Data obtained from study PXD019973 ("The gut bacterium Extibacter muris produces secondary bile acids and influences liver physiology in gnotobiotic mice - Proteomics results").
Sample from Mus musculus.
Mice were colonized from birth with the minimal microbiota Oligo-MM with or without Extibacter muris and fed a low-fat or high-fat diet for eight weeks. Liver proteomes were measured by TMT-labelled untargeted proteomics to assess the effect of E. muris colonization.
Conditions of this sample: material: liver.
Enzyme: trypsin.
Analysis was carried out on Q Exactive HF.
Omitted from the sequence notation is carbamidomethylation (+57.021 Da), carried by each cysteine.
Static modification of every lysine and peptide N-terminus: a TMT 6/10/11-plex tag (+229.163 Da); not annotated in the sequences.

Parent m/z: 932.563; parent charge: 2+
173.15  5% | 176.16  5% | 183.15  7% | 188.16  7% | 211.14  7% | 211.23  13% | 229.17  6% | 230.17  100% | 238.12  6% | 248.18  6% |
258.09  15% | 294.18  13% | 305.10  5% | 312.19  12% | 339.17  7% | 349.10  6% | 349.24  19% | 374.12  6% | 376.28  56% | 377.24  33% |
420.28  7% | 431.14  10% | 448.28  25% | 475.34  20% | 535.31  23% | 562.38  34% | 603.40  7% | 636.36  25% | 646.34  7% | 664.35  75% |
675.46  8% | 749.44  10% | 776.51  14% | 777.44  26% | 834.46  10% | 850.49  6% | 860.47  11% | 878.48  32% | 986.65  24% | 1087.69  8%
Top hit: FASEITPITISVK 99%
Calculated monoisotopic mass: 1863.1123 Da; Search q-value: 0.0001
Marked peaks: 183.15: internal PI-CO, 211.14: internal PI, 230.17: cleaved tag, 294.18: internal ITP-H2O, 312.19: internal ITP, 349.24: a1, 376.28: y1, 377.24: b1, 420.28: a2, 448.28: b2, 475.34: y2, 535.31: b3, 562.38: y3, 636.36: a4, 646.34: b4-H2O, 664.35: b4, 675.46: y4, 749.44: a5, 776.51: y5, 777.44: b5, 850.49: a6, 860.47: b6-H2O, 878.48: b6, 986.65: y7, 1087.69: y8